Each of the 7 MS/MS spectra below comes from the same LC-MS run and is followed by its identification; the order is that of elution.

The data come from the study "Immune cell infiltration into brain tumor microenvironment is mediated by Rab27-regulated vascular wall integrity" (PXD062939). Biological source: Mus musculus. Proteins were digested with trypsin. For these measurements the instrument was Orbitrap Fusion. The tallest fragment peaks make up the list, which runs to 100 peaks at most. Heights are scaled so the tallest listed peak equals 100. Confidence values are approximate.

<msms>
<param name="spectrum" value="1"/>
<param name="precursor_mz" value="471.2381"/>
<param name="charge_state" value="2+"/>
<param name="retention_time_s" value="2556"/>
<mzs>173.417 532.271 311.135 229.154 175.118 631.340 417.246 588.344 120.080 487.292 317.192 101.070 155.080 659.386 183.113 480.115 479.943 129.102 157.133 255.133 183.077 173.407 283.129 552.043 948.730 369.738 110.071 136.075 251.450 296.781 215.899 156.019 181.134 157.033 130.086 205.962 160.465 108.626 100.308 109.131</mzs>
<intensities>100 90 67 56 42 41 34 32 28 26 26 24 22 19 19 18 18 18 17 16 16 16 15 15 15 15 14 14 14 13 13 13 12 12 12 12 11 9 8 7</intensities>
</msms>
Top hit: [Gln->pyro-Glu]-QAQVDLER, almost certain, 98%
Calculated mass: 940.4614 Da; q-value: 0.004; Protein: Huntingtin-interacting protein 1 (Hip1, Q8VD75); Measured neutral mass: 940.462 Da; Residues whose order the peaks leave open: Q1-A2, L6-E7
Explained peaks:
mz,ion
101.07,Imm-Q
155.08,a2
175.12,y1
183.08,b2
311.14,b3
417.25,y3
532.27,y4
631.34,y5

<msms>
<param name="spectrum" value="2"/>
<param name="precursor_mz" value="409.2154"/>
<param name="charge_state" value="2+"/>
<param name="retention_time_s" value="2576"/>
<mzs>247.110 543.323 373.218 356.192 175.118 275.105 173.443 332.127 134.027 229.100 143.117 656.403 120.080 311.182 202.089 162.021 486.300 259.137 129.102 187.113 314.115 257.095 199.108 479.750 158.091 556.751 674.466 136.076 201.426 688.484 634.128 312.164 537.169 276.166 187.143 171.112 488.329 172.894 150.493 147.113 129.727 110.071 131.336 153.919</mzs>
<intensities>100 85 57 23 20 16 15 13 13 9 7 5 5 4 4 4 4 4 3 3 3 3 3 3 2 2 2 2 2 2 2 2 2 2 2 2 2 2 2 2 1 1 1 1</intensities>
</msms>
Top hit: C[+58.0055]LGIPTR, highly likely, 90%
Measured neutral mass: 816.416 Da
Explained peaks:
mz,ion
134.03,a1
143.12,internal-LG-CO
158.09,y1-NH3
171.11,internal-LG
175.12,y1
199.11,internal-PT
247.11,a2
257.10,b2-H2O
259.14,y2-NH3
275.11,b2
276.17,y2
314.12,b3-H2O
332.13,b3
356.19,y3-NH3
373.22,y3
486.30,y4
543.32,y5
656.40,y6

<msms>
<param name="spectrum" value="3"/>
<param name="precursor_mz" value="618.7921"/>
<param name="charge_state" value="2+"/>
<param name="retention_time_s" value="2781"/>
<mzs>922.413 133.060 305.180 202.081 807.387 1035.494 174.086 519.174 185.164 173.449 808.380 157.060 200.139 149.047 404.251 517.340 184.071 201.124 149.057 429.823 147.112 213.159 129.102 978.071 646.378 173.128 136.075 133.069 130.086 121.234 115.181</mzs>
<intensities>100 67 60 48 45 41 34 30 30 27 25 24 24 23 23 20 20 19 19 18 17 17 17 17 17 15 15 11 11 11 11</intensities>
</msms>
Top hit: NSLDC[+58.0055]EIVSAK, highly likely, 90%
Protein: Adenylyl cyclase-associated protein 1 (Cap1, P40124); Measured neutral mass: 1235.570 Da
Explained peaks:
mz,ion
129.10,y1-H2O
130.09,y1-NH3
147.11,y1
174.09,a2
184.07,b2-H2O
185.16,internal-IV-CO
200.14,y2-H2O
201.12,y2-NH3
202.08,b2
213.16,internal-IV
305.18,y3
404.25,y4
517.34,y5
519.17,internal-LDC[+58.0055]E
646.38,y6
807.39,y7
922.41,y8
1035.49,y9

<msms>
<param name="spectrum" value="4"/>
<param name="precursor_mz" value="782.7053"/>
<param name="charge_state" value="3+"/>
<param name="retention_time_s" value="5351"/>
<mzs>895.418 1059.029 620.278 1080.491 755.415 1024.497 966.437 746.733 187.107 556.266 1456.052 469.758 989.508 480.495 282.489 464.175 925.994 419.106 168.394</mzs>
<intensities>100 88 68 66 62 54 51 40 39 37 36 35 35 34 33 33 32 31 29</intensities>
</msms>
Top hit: NKPEPTVEEIENAFQGNLC[+58.0055]R, highly likely, 90%
Protein: Xanthine dehydrogenase/oxidase (Xdh, Q00519); Measured neutral mass: 2345.094 Da
Explained peaks:
mz,ion
556.27,internal-PTVEE
620.28,y5
895.42,y7
966.44,y8
1024.50,b9
1080.49,y9

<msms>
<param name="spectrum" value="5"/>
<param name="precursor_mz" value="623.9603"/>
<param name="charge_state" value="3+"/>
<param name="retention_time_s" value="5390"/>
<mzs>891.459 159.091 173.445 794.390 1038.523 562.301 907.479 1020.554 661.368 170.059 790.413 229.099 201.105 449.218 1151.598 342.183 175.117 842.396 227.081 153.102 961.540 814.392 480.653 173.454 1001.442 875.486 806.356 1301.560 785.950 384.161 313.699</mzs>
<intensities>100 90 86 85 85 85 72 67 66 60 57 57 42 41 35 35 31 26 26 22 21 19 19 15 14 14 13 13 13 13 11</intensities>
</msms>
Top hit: WGTDEDKFTEVLC[+58.0055]LR, highly likely, 90%
Protein: Annexin A3 (Anxa3, O35639); Measured neutral mass: 1868.859 Da
Explained peaks:
mz,ion
159.09,Imm-W
175.12,y1
449.22,y3
562.30,y4
661.37,y5
790.41,y6
842.40,y14^2
891.46,y7
1038.52,y8
Another precursor seems to contribute: PMILGYWNVR (2+), giving b2 229.10, b3 342.18, y6 794.39, y7 907.48, y8 1020.55, y9 1151.60

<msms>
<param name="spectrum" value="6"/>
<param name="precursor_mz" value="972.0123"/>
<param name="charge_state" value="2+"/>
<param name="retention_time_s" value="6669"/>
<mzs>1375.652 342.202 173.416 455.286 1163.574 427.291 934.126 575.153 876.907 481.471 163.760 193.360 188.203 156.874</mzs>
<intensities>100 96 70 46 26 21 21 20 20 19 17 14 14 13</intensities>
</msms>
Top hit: IIDLIPDGYPQISC[+58.0055]LPK, highly likely, 90%
Protein: Sodium/potassium-transporting ATPase subunit beta-3 (Atp1b3, P97370); Measured neutral mass: 1942.010 Da
Explained peaks:
mz,ion
342.20,b3
427.29,a4
455.29,b4
1163.57,y10
1375.65,y12

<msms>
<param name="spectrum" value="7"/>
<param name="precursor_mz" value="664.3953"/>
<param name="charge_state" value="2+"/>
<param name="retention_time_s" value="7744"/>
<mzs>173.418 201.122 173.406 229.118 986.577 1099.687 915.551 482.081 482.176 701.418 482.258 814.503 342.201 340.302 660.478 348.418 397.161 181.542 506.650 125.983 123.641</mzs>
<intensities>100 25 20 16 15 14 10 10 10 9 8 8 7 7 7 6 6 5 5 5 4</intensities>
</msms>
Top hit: DILATINVILDK, highly likely, 90%
Calculated mass: 1326.7759 Da; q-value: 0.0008; Protein: Adhesion G protein-coupled receptor F5 (Adgrf5, G5E8Q8); Measured neutral mass: 1326.776 Da; Residues whose order the peaks leave open: D1-I2, N7-K12
Explained peaks:
mz,ion
201.12,a2
229.12,b2
342.20,b3
701.42,y6
814.50,y7
915.55,y8
986.58,y9